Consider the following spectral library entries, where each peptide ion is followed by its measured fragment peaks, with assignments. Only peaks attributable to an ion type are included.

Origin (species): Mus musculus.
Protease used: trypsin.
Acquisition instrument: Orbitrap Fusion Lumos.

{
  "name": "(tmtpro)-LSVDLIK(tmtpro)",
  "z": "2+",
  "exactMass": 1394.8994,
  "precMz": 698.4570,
  "peak_mz": [305.21, 390.30, 418.30, 451.32, 487.32, 505.33, 564.40, 576.40, 586.39, 604.40, 677.49, 689.45, 719.42, 792.51, 804.51, 832.51, 891.58, 917.60, 945.59, 978.61],
  "intensity": [515, 169, 360, 999, 57, 204, 271, 47, 46, 97, 284, 43, 648, 156, 39, 364, 81, 39, 312, 221],
  "ion": ["cleaved tag", "a1", "b1", "y1", "b2-H2O", "b2", "y2", "a3", "b3-H2O", "b3", "y3", "parent-H2O(2+)", "b4", "y4", "a5", "b5", "y5", "a6", "b6", "y6"]
}
Confidence: very strong

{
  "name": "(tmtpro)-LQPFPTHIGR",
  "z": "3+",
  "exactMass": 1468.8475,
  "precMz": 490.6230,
  "peak_mz": [110.07, 120.08, 158.09, 171.11, 175.12, 223.15, 232.14, 239.11, 241.64, 251.15, 305.21, 318.16, 336.17, 345.22, 390.30, 418.30, 449.25, 482.28, 518.36, 529.33, 546.36, 583.33, 662.37, 680.38, 762.48, 790.48, 827.45, 924.50],
  "intensity": [143, 124, 35, 42, 77, 34, 44, 36, 41, 50, 237, 42, 89, 78, 123, 677, 36, 112, 109, 39, 999, 125, 142, 806, 30, 29, 51, 110],
  "ion": ["immonium H", "immonium F", "y1-NH3", "internal IG", "y1", "internal HI-CO", "y2", "internal TH", "y4(2+)", "internal HI", "cleaved tag", "internal PTH-H2O", "internal PTH", "y3", "a1", "b1", "internal PTHI", "y4", "a2", "b2-NH3", "b2", "y5", "y6-H2O", "y6", "a4", "b4", "y7", "y8"]
}
Confidence: very strong